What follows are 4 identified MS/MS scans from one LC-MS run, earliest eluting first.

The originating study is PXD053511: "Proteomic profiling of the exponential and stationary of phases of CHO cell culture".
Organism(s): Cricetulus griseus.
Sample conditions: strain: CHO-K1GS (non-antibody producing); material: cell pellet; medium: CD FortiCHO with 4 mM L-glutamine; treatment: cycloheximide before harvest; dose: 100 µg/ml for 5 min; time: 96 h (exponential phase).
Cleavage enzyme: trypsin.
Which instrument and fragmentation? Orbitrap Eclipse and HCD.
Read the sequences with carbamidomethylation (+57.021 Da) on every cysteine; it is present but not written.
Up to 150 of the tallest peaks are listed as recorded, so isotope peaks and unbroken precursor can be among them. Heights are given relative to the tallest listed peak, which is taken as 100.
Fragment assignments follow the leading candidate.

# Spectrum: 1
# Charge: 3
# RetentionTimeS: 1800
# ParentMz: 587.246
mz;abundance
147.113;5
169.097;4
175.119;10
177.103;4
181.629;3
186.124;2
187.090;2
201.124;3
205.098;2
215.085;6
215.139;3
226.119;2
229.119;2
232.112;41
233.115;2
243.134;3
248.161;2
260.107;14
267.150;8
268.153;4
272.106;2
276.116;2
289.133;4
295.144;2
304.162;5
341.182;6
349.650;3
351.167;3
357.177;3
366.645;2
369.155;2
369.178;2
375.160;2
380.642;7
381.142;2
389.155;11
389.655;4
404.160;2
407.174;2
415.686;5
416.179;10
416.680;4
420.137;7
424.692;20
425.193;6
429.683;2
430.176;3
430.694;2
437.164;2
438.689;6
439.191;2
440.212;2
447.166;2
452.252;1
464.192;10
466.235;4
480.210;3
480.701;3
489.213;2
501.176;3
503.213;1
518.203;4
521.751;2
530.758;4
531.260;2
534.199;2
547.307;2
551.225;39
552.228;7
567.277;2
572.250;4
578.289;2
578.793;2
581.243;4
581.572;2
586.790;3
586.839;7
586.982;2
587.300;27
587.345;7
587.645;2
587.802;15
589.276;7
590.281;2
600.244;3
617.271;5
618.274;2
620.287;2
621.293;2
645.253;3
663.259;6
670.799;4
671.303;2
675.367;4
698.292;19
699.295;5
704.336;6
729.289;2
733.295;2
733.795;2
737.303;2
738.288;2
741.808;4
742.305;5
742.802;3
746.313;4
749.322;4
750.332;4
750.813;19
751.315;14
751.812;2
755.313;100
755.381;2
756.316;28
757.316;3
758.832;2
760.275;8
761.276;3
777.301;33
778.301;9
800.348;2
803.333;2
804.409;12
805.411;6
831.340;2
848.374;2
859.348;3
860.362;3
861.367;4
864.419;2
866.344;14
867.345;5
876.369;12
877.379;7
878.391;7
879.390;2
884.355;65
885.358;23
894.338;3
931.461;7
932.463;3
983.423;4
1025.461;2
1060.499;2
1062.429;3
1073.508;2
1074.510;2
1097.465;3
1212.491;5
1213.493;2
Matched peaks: 175.12 y1, 304.16 y2, 464.19 y3, 551.23 y4, 276.12 y4²⁺, 698.29 y5, 349.65 y5²⁺, 755.31 y6, 884.36 y7, 983.42 y8, 1097.47 y9, 1212.49 y10, 670.80 y11²⁺, 750.81 y12²⁺, 800.35 y13²⁺, 260.11 b2, 420.14 b3, 663.26 b5, 777.30 b6, 389.16 b6²⁺, 876.37 b7, 438.69 b7²⁺, 503.21 b8²⁺, 1062.43 b9, 447.17 y3-NH3, 534.20 y4-NH3, 737.30 y6-H2O, 738.29 y6-NH3, 369.16 y6-H2O²⁺, 866.34 y7-H2O, 741.81 y12-H2O²⁺, 742.31 y12-NH3²⁺, 645.25 b5-H2O, 760.28 b6-NH3, 380.64 b6-NH3²⁺, 859.35 b7-NH3, 429.68 b7-H2O²⁺, 430.18 b7-NH3²⁺, 232.11 a2, 848.37 a7, 581.24 parent-H2O³⁺, 177.10 GF-CO internal, 201.12 VE-CO internal, 205.10 GF internal, 229.12 VE internal, 289.13 CK internal, 404.16 CKD internal, 518.20 CKDN internal, 233.12 a2 M+1, 381.14 b6-NH3²⁺ M+1, 389.66 b6²⁺ M+1, 439.19 b7²⁺ M+1, 552.23 y4 M+1, 581.57 parent-H2O³⁺ M+1, 671.30 y11²⁺ M+1, 699.30 y5 M+1, 742.80 y12-NH3²⁺ M+1, 751.32 y12²⁺ M+1, 751.81 y12²⁺ M+2, 756.32 y6 M+1, 757.32 y6 M+2, 761.28 b6-NH3 M+1, 778.30 b6 M+1, 867.35 y7-H2O M+1, 877.38 b7 M+1, 885.36 y7 M+1, 1213.49 y10 M+1
Assignment: CVCKDNVEGFSCER, 0.99
Calculated mass: 1758.7124 Da
Observed mass: 1758.716 Da

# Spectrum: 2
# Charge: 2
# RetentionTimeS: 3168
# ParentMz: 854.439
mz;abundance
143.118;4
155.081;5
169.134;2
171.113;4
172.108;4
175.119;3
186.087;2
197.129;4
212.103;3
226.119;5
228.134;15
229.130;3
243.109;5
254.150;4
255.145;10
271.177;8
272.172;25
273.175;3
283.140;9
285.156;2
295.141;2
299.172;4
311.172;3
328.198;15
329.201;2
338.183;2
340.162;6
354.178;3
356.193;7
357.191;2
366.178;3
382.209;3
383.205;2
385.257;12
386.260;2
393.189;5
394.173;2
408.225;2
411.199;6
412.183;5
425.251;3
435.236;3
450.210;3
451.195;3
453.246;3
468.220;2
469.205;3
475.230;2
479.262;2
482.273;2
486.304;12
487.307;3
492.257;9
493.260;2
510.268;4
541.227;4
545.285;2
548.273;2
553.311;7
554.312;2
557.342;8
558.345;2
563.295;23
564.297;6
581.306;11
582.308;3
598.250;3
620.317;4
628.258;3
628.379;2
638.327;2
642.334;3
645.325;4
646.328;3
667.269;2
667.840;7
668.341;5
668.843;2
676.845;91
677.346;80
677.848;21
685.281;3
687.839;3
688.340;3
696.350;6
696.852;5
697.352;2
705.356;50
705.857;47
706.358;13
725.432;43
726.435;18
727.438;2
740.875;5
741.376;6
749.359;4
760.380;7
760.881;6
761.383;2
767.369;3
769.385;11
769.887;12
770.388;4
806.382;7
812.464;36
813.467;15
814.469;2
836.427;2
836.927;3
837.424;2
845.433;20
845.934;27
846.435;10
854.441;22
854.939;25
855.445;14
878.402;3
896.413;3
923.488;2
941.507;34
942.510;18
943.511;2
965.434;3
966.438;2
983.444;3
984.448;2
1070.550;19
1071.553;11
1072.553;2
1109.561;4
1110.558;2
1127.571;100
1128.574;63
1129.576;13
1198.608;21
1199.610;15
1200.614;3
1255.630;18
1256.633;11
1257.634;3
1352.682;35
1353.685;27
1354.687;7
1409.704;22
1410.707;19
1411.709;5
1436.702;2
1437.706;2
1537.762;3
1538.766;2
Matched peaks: 175.12 y1, 272.17 y2, 385.26 y3, 486.30 y4, 557.34 y5, 628.38 y6, 725.43 y7, 812.46 y8, 941.51 y9, 1070.55 y10, 1127.57 y11, 1198.61 y12, 1255.63 y13, 1352.68 y14, 676.85 y14²⁺, 1409.70 y15, 705.36 y15²⁺, 740.88 y16²⁺, 1537.76 y17, 769.39 y17²⁺, 171.11 b2, 228.13 b3, 299.17 b4, 356.19 b5, 453.25 b6, 510.27 b7, 581.31 b8, 638.33 b9, 767.37 b10, 896.41 b11, 983.44 b12, 1436.70 b17, 255.15 y2-NH3, 923.49 y9-H2O, 1109.56 y11-H2O, 667.84 y14-H2O²⁺, 696.35 y15-H2O²⁺, 760.38 y17-H2O²⁺, 338.18 b5-H2O, 435.24 b6-H2O, 492.26 b7-H2O, 563.30 b8-H2O, 620.32 b9-H2O, 749.36 b10-H2O, 878.40 b11-H2O, 965.43 b12-H2O, 143.12 a2, 271.18 a4, 328.20 a5, 425.25 a6, 482.27 a7, 553.31 a8, 845.43 parent-H2O²⁺, 854.44 parent²⁺, 155.08 GP internal, 186.09 GAG internal, 212.10 GPG internal, 226.12 AGP internal, 283.14 GAGP internal, 412.18 PGAGE internal, 541.23 PGAGEE internal, 273.18 y2 M+1, 329.20 a5 M+1, 386.26 y3 M+1, 487.31 y4 M+1, 493.26 b7-H2O M+1, 554.31 a8 M+1, 558.35 y5 M+1, 564.30 b8-H2O M+1, 582.31 b8 M+1, 668.34 y14-H2O²⁺ M+1, 668.84 y14-H2O²⁺ M+2, 677.35 y14²⁺ M+1, 677.85 y14²⁺ M+2, 696.85 y15-H2O²⁺ M+1, 697.35 y15-H2O²⁺ M+2, 705.86 y15²⁺ M+1, 706.36 y15²⁺ M+2, 726.44 y7 M+1, 727.44 y7 M+2, 741.38 y16²⁺ M+1, 760.88 y17-H2O²⁺ M+1, 761.38 y17-H2O²⁺ M+2, 769.89 y17²⁺ M+1, 770.39 y17²⁺ M+2, 813.47 y8 M+1, 814.47 y8 M+2, 845.93 parent-H2O²⁺ M+1, 846.44 parent-H2O²⁺ M+2, 854.94 parent²⁺ M+1, 855.45 parent²⁺ M+2, 942.51 y9 M+1, 943.51 y9 M+2, 966.44 b12-H2O M+1, 984.45 b12 M+1, 1071.55 y10 M+1, 1072.55 y10 M+2, 1110.56 y11-H2O M+1, 1128.57 y11 M+1, 1129.58 y11 M+2, 1199.61 y12 M+1, 1200.61 y12 M+2, 1256.63 y13 M+1, 1257.63 y13 M+2, 1353.69 y14 M+1, 1354.69 y14 M+2, 1410.71 y15 M+1, 1411.71 y15 M+2, 1437.71 b17 M+1, 1538.77 y17 M+1
Assignment: GLGAGPGAGEESPAATLPR, 0.99
Calculated mass: 1706.8588 Da
Protein match: Membrane-associated progesterone receptor component 2 isoform X2 (Pgrmc2, A0A8C2MME9)
Observed mass: 1706.863 Da

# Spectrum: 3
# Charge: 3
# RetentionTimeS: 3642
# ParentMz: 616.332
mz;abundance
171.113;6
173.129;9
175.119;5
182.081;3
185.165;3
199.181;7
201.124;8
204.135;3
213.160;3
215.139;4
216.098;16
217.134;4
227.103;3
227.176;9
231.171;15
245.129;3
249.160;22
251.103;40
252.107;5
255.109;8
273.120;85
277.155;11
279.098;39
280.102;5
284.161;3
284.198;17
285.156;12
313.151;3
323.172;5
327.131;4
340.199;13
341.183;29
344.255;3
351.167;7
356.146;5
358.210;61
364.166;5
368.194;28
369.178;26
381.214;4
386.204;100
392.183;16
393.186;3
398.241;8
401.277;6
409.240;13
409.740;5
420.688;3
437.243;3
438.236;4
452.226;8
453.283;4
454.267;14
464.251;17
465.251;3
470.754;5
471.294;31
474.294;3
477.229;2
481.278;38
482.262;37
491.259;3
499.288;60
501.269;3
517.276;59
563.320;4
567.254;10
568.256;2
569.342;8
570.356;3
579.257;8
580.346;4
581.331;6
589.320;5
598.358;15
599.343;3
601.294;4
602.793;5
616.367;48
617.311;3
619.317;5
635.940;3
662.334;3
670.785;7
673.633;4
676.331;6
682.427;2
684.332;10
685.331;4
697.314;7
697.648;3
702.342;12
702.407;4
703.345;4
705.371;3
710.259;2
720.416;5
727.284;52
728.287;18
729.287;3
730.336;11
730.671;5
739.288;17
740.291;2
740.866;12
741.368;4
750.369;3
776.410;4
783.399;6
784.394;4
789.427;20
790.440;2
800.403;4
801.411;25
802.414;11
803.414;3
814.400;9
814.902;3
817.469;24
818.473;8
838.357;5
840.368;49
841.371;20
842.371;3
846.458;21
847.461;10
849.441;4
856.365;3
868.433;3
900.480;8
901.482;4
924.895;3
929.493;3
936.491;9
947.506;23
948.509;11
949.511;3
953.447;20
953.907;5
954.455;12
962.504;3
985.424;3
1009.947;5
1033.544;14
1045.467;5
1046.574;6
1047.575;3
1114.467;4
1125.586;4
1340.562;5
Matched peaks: 474.29 y4, 589.32 y5, 702.41 y6, 846.46 y8, 947.51 y9, 1046.57 y10, 601.29 b5, 702.34 b6, 801.41 b7, 900.48 b8, 501.27 b9²⁺, 929.49 y9-H2O, 684.33 b6-H2O, 783.40 b7-H2O, 685.33 b6-H2O M+1, 703.35 b6 M+1, 802.41 b7 M+1, 803.41 b7 M+2, 847.46 y8 M+1, 901.48 b8 M+1, 948.51 y9 M+1, 949.51 y9 M+2, 1047.58 y10 M+1
Assignment: KQNTETVVTGSLDDLVK, 0.85
Calculated mass: 1845.9684 Da
Observed mass: 1845.974 Da
Probable co-eluting peptide: YLVALGHAYHPEEFVCSQCGK [z=4] - 204.14 y2, 277.16 b2, 364.17 y3, 579.26 y5, 739.29 y6, 838.36 y7, 985.42 y8, 1114.47 y9, 1125.59 b10, 1340.56 y11

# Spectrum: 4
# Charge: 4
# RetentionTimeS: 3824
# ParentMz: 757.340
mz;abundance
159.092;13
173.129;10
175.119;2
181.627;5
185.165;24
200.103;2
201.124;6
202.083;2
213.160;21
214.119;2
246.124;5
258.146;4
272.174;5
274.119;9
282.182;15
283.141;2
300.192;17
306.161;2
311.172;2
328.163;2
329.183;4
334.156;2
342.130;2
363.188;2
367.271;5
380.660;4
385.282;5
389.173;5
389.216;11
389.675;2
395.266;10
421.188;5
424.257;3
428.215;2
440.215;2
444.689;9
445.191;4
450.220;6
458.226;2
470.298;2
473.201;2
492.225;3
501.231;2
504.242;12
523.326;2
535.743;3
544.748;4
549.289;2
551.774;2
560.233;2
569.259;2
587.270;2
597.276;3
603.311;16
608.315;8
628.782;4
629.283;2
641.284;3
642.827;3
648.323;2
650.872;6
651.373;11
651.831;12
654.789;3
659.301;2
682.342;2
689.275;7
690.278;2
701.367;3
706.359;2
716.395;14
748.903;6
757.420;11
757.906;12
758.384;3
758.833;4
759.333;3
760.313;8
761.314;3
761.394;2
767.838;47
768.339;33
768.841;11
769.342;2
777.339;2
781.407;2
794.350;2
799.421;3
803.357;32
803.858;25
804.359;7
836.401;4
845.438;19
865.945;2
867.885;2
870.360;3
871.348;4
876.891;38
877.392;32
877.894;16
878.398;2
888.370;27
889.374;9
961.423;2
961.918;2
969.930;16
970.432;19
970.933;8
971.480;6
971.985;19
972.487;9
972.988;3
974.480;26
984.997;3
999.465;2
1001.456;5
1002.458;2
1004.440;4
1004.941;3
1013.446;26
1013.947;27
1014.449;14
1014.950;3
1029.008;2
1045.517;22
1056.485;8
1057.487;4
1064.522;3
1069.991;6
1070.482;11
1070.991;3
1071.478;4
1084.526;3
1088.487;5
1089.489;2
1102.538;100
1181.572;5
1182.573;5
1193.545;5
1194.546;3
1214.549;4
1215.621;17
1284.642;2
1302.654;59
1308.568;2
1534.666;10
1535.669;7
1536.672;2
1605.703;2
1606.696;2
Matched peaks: 363.19 y3, 450.22 y4, 549.29 y5, 836.40 y8, 999.47 y9, 1056.49 y10, 1193.55 y11, 597.28 y11²⁺, 1308.57 y12, 654.79 y12²⁺, 1534.67 y14, 767.84 y14²⁺, 1605.70 y15, 803.36 y15²⁺, 876.89 y16²⁺, 969.93 y17²⁺, 1013.45 y18²⁺, 1069.99 y19²⁺, 473.20 b4, 560.23 b5, 689.28 b6, 760.31 b7, 380.66 b7²⁺, 888.37 b8, 444.69 b8²⁺, 1001.46 b9, 501.23 b9²⁺, 1088.49 b10, 544.75 b10²⁺, 258.15 y2-H2O, 794.35 y15-H2O²⁺, 867.89 y16-H2O²⁺, 961.42 y17-NH3²⁺, 1004.44 y18-H2O²⁺, 870.36 b8-H2O, 871.35 b8-NH3, 492.23 b9-H2O²⁺, 1070.48 b10-H2O, 535.74 b10-H2O²⁺, 628.78 b11-H2O²⁺, 202.08 a2, 311.17 QIS-H2O internal, 329.18 QIS internal, 342.13 PED internal, 421.19 SWF internal, 159.09 Imm-W, 445.19 b8²⁺ M+1, 629.28 b11-H2O²⁺ M+1, 690.28 b6 M+1, 761.31 b7 M+1, 768.34 y14²⁺ M+1, 768.84 y14²⁺ M+2, 769.34 y14²⁺ M+3, 803.86 y15²⁺ M+1, 804.36 y15²⁺ M+2, 877.39 y16²⁺ M+1, 877.89 y16²⁺ M+2, 878.40 y16²⁺ M+3, 889.37 b8 M+1, 961.92 y17-NH3²⁺ M+1, 970.43 y17²⁺ M+1, 970.93 y17²⁺ M+2, 1002.46 b9 M+1, 1004.94 y18-H2O²⁺ M+1, 1013.95 y18²⁺ M+1, 1014.45 y18²⁺ M+2, 1014.95 y18²⁺ M+3, 1057.49 y10 M+1, 1071.48 b10-H2O M+1, 1089.49 b10 M+1, 1194.55 y11 M+1, 1535.67 y14 M+1, 1536.67 y14 M+2, 1606.70 y15 M+1
Assignment: NDKDSEAQISWFAPEDHGYGTEVSSEK, 0.99
Calculated mass: 3025.3214 Da
Observed mass: 3025.331 Da
Probable co-eluting peptide: LVSIGAEEIVDGNAK [z=2] - 213.16 b2, 300.19 b3, 389.22 y4, 470.30 b5, 504.24 y5, 603.31 y6, 716.40 y7, 799.42 b8, 845.44 y8, 974.48 y9, 1045.52 y10, 1102.54 y11, 1215.62 y12, 1302.65 y13